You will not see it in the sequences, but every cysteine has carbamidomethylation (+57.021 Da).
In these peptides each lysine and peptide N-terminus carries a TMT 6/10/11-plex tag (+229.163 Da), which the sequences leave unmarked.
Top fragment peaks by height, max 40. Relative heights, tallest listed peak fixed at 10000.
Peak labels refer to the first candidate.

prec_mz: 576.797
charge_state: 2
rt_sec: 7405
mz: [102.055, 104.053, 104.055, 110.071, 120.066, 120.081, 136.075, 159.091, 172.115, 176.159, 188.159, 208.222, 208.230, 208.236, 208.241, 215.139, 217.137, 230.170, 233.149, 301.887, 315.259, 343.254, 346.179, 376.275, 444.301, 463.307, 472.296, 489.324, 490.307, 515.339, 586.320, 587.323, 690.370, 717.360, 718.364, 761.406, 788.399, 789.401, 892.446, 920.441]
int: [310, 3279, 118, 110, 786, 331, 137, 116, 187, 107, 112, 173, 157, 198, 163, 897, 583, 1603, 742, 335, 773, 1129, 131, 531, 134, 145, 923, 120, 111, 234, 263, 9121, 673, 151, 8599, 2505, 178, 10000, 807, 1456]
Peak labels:
m/z 102.06: y1-H2O
m/z 104.05: imm(M)
m/z 120.07: y1
m/z 215.14: y2-H2O
m/z 230.17: cleaved tag
m/z 233.15: y2
m/z 315.26: a1
m/z 343.25: b1
m/z 346.18: y3-H2O
m/z 444.30: a2
m/z 472.30: b2
m/z 587.32: b3
m/z 690.37: a4
m/z 718.36: b4
m/z 761.41: a5
m/z 789.40: b5
m/z 892.45: a6
m/z 920.44: b6
Suggested sequence: IEDMAMLT (0.99)
Elemental formula: C46[13C]4H86N9[15N]O16S2
Peptide ends: one end was not made by the enzyme
Order not fixed by the main ion series: none

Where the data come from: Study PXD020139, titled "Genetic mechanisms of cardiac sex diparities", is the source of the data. Species sampled: Mus musculus. Sample details: material: heart; mixed conditions: sexes and strains or genotypes in one TMT set; fraction: 3. Enzyme: trypsin. Setup: Q Exactive HF, HCD.